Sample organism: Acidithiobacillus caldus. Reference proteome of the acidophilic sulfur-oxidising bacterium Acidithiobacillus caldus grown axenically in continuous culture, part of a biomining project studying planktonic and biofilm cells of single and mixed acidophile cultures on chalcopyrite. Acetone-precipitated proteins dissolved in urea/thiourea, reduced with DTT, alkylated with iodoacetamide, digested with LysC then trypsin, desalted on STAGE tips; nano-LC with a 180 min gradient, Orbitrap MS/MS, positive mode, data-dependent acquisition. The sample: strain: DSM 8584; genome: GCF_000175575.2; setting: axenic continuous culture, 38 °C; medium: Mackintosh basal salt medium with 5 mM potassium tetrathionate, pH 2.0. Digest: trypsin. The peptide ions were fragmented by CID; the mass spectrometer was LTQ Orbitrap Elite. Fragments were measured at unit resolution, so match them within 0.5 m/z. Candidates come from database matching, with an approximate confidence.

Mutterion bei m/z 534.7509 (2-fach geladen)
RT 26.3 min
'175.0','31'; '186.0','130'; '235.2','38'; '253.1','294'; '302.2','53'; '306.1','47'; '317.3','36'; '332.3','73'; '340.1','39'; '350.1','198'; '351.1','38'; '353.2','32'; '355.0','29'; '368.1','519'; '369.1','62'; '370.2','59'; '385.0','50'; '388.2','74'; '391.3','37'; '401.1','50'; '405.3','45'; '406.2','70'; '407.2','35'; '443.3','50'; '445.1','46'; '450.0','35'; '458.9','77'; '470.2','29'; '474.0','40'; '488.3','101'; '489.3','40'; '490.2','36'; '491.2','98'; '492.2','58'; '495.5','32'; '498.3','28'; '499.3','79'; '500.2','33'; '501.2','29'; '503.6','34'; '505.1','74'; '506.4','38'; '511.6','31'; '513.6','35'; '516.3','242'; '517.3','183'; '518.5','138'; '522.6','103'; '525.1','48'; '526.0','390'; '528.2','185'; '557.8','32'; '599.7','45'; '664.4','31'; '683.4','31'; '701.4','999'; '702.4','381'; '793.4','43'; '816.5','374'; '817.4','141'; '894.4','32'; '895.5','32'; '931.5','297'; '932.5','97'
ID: HDDPAQVMR [0.99]
Modifications: none
Precursor error: +5.1 ppm
Intensity explained: 61%
From protein: Pyruvate kinase (BAE27_14755, A0A1E7YJ32)
Position in protein: 424-432
Observed mass: 1067.487 Da
Order not fixed by the main ion series: P4-Q6, V7-M8
Ion assignments: 701.4 is y6 | 368.1 is b3 | 526.0 is p-18^2 | 702.4 is y6 iso1 | 816.5 is y7 | 931.5 is y8 | 253.1 is b2 | 516.3 is y4-17 | 350.1 is b3-18 | 817.4 is y7 iso1 | 932.5 is y8 iso1 | 369.1 is b3 iso1 | 405.3 is y3 | 340.1 is a3 | 351.1 is b3-18 iso1 | 894.4 is b8 | 664.4 is b6 | 683.4 is y6-18